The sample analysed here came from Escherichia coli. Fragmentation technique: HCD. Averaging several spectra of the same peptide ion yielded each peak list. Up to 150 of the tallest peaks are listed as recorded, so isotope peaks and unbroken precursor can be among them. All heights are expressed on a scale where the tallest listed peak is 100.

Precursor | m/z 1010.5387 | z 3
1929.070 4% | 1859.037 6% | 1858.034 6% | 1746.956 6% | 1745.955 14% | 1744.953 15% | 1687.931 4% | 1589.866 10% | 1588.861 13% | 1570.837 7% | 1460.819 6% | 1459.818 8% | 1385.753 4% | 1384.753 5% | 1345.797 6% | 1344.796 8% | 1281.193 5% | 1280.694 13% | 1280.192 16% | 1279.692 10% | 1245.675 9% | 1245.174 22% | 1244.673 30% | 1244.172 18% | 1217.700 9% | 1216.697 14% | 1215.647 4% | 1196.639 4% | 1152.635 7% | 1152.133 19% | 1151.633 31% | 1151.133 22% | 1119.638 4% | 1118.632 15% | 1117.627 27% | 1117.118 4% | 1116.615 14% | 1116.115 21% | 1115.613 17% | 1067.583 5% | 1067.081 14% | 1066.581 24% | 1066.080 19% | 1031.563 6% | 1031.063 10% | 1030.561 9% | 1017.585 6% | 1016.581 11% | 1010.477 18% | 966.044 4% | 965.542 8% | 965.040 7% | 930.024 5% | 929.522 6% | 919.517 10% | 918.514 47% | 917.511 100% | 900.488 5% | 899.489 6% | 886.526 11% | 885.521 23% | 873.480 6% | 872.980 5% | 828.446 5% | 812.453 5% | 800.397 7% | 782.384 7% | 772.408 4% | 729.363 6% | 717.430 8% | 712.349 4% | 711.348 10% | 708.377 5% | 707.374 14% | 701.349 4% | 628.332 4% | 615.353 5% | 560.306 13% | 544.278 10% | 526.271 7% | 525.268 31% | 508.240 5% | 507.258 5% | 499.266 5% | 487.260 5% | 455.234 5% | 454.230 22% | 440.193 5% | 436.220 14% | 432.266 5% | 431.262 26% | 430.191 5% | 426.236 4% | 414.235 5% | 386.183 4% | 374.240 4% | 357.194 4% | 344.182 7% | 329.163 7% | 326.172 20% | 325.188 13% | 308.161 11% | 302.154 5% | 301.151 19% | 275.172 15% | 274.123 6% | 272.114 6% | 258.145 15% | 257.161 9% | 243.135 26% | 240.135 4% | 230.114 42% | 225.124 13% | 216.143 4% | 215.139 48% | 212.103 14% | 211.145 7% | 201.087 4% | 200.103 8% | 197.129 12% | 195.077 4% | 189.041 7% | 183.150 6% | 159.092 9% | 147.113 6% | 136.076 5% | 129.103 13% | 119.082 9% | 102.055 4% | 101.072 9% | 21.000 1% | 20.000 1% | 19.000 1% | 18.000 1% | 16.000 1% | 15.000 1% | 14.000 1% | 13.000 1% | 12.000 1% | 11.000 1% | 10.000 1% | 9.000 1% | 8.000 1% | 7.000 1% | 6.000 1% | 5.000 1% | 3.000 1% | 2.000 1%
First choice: ELTQAWAVAMALGVEDKVTVPLFEGVQK
Chance of being right: 99%
Next best: none
PTMs: none
Molecular formula: C138H221N33O41S
Theoretical neutral mass: 3028.5943 Da
Intensity explained: 84%
Assigned peaks: y(1) = 147.113, y(2) = 275.172, y(3) = 374.240, y(4) = 431.262, y(5) = 560.306, y(6) = 707.374, y(8) = 917.511, y(9) = 1016.581, y(10) = 1117.627, y(11) = 1216.697, y(12) = 1344.796, y(13) = 1459.818, y(14) = 1588.861, y(15) = 1687.931, y(16) = 1744.953, y(16)++ = 872.980, y(17) = 1858.034, y(17)++ = 929.522, y(18) = 1929.070, y(18)++ = 965.040, y(19)++ = 1030.561, y(20)++ = 1066.080, y(21)++ = 1115.613, y(22)++ = 1151.133, y(23)++ = 1244.172, y(24)++ = 1279.692, b(2) = 243.135, b(3) = 344.182, b(6) = 729.363, b(7) = 800.397, y(1)-H2O = 129.103, y(2)-H2O = 257.161, y(2)-NH3 = 258.145, y(4)-NH3 = 414.235, b(2)-H2O = 225.124, b(3)-H2O = 326.172, b(4)-H2O = 454.230, b(5)-H2O = 525.268, b(6)-H2O = 711.348, b(7)-H2O = 782.384, a(1) = 102.055, a(2) = 215.139, a(7) = 772.408, int. PL-CO = 183.150, int. VP = 197.129, int. QA = 200.103, int. PL = 211.145, int. TQ-H2O = 212.103, int. TQ = 230.114, int. AMA = 274.123, int. TQA = 301.151, int. VAM = 302.154, int. AWA = 329.163, int. WAV = 357.194, int. QAW = 386.183, int. PLFE = 487.260, int. PLFEG = 544.278, imm. Q = 101.072, imm. W = 159.092, a(2) isotope = 216.143, y(4) isotope = 432.266, b(4)-H2O isotope = 455.234, b(5)-H2O isotope = 526.271, y(6) isotope = 708.377, b(6)-H2O isotope = 712.349, y(16)++ isotope = 873.480, y(8) isotope = 918.514, y(8) 2nd isotope = 919.517, y(17)++ isotope = 930.024, y(18)++ isotope = 965.542, y(18)++ 2nd isotope = 966.044, y(9) isotope = 1017.585, y(19)++ isotope = 1031.063, y(19)++ 2nd isotope = 1031.563, y(20)++ isotope = 1066.581, y(20)++ 2nd isotope = 1067.081, y(20)++ 3rd isotope = 1067.583, y(21)++ isotope = 1116.115, y(21)++ 2nd isotope = 1116.615, y(21)++ 3rd isotope = 1117.118, y(10) isotope = 1118.632, y(10) 2nd isotope = 1119.638, y(22)++ isotope = 1151.633, y(22)++ 2nd isotope = 1152.133, y(22)++ 3rd isotope = 1152.635, y(11) isotope = 1217.700, y(23)++ isotope = 1244.673, y(23)++ 2nd isotope = 1245.174, y(23)++ 3rd isotope = 1245.675, y(24)++ isotope = 1280.192, y(24)++ 2nd isotope = 1280.694, y(24)++ 3rd isotope = 1281.193, y(12) isotope = 1345.797, y(13) isotope = 1460.819, y(14) isotope = 1589.866, y(16) isotope = 1745.955, y(16) 2nd isotope = 1746.956, y(17) isotope = 1859.037